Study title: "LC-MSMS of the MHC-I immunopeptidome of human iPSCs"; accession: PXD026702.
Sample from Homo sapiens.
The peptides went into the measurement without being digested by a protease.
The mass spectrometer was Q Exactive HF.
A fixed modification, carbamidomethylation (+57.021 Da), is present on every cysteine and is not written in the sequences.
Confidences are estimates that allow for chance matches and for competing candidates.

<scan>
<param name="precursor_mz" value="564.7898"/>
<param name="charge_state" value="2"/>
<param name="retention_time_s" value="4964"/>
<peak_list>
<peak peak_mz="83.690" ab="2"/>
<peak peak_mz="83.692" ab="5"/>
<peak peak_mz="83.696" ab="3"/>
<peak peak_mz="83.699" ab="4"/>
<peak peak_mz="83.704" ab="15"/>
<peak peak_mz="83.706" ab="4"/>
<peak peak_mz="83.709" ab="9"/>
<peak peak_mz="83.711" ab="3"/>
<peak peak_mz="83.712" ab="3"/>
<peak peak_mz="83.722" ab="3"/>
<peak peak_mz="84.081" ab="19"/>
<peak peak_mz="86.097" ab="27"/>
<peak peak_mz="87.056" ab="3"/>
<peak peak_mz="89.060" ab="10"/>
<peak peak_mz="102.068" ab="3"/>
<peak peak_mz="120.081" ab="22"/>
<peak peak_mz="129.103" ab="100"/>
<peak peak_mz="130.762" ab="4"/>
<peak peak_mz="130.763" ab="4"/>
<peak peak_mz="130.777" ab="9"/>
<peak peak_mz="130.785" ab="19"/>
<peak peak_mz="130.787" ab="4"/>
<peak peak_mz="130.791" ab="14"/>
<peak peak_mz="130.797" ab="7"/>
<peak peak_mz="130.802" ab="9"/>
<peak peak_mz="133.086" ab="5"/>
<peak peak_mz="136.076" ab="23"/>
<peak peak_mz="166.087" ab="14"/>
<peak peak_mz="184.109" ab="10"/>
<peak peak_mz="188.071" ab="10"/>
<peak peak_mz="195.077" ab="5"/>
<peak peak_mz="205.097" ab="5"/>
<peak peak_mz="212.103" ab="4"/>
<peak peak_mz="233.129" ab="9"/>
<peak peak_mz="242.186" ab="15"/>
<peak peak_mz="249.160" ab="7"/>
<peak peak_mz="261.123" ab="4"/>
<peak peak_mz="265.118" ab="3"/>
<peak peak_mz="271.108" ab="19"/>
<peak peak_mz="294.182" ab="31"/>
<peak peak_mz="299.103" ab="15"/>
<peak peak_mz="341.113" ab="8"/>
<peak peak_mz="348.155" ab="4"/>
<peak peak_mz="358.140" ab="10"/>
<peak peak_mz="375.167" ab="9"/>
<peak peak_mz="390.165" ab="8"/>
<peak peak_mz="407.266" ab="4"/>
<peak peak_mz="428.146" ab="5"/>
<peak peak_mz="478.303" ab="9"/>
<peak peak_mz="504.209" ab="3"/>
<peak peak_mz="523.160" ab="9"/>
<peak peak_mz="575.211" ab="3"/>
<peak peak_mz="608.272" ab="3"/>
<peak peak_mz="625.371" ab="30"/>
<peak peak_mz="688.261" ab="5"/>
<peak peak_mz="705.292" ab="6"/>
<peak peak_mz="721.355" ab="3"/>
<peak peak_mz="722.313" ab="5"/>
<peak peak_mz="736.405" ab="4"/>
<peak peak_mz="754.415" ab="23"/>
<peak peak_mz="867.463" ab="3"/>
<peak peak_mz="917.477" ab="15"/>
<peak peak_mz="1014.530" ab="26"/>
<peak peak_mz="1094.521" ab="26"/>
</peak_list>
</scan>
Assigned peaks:
- y1, 166.09
- y2, 294.18
- y3, 407.27
- y4, 478.30
- y5, 625.37
- y6, 754.42
- y7, 917.48
- y8, 1014.53
- b2, 212.10
- b3, 375.17
- b4, 504.21
- b6, 722.31
- y6-18, 736.41
- b2-17, 195.08
- b3-17, 358.14
- b6-17, 705.29
- a1, 87.06
- a2, 184.11
- int(EFA), 348.16
- int(PYE), 390.17
- int(PYEFA), 608.27
- int(PYEFAL), 721.36
- imm K-17, 84.08
- imm L/I, 86.10
- imm F, 120.08
- imm Y, 136.08
Assignment: NPYEFALKF
Certainty: 0.99
Monoisotopic mass: 1127.5651 Da
Error: -0.1 ppm
Bonds covered: 8 of 8
Protein: Motile sperm domain-containing protein 1 (MOSPD1, Q9UJG1)
Taxon: Homo sapiens
Neutral mass: 1127.565 Da